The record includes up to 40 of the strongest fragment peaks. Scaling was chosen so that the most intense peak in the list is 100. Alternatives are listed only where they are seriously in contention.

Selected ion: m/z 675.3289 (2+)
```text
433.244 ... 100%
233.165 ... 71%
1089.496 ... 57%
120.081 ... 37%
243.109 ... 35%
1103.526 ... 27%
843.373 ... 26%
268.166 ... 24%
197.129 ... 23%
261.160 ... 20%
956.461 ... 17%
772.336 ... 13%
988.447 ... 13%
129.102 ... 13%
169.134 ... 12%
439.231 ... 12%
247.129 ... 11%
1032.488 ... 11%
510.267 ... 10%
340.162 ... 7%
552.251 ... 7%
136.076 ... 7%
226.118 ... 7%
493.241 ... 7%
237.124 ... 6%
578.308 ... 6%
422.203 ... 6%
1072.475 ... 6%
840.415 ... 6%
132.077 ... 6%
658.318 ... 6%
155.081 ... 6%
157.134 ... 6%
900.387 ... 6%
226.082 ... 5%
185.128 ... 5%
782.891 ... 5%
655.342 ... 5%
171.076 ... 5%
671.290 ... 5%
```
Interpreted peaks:
- 433.244: b(4)
- 233.165: a(2)
- 1089.496: y(10)
- 120.081: imm F
- 243.109: int QN
- 1103.526: b(10)
- 261.160: b(2)
- 988.447: y(9)
- 247.129: y(2)
- 1032.488: b(9)
- 136.076: imm Y
- 1072.475: y(10)-NH3
- 658.318: b(6)-NH3
- 157.134: int AL-CO
- 900.387: y(8)-NH3
- 185.128: int AL
What it could be:
1. FITAQNHGYALD | very likely
Modifications: none
Chemical formula: C61H88N16O19
Mass error: +1.5 ppm
Bond coverage: 5 of 11
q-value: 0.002
Protein: Carbamoyl-phosphate synthase [ammonia], mitochondrial (CPS1, P31327)
Organism: Homo sapiens
Precursor neutral mass: 1348.643 Da
Order not shown by the fragments: F1-I2, Q5-Y9, L11-D12

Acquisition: The sample was prepared from Homo sapiens. Recorded for this sample: extract: HLA-I bound peptides (immunoprecipitation). Take into account that no protease digestion was applied to these peptides. Fragmentation: HCD; instrument: Orbitrap Fusion Lumos.